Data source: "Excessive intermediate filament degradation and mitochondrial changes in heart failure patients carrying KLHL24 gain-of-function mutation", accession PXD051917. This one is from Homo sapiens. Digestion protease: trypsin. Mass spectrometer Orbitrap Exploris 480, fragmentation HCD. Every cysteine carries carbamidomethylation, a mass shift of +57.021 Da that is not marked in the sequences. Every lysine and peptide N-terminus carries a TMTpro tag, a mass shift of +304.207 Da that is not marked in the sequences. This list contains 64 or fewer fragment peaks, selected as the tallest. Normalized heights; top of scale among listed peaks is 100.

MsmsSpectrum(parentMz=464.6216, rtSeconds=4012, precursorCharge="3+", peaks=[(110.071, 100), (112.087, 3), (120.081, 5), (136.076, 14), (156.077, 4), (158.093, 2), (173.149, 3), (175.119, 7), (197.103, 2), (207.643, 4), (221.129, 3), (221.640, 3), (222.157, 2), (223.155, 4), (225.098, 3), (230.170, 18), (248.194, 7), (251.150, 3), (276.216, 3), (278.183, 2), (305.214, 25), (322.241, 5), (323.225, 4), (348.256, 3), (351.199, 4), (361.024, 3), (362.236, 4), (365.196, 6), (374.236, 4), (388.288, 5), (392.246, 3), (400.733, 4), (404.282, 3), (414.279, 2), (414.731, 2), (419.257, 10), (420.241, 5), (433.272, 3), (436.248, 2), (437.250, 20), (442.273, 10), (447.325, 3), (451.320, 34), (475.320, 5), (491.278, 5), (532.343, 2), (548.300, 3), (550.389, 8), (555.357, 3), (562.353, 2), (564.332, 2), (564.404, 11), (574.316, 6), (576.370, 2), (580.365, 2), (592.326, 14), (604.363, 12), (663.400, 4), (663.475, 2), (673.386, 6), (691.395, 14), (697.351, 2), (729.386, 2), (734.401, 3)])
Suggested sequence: GLESHIK
P(correct): 98%
Modified residues: only the fixed ones
Explained intensity: 50%
Backbone bonds with an ion: 6 of 6
Source protein: Protein Njmu-R1 (C17orf75, Q9HAS0)
Residues: 186-192
Species: Homo sapiens
Precursor neutral mass: 1390.843 Da
Peak annotations: 110.071 immonium H, 197.103 SH-CO internal, 223.155 HI-CO internal, 225.098 SH internal, 251.150 HI internal, 305.214 tag ion, 362.236 b1+, 414.731 b5++, 447.325 a2+, 451.320 y1+, 475.320 b2+, 564.404 y2+, 576.370 a3+, 604.363 b3+, 663.400 a4+, 673.386 b4-H2O+, 691.395 b4+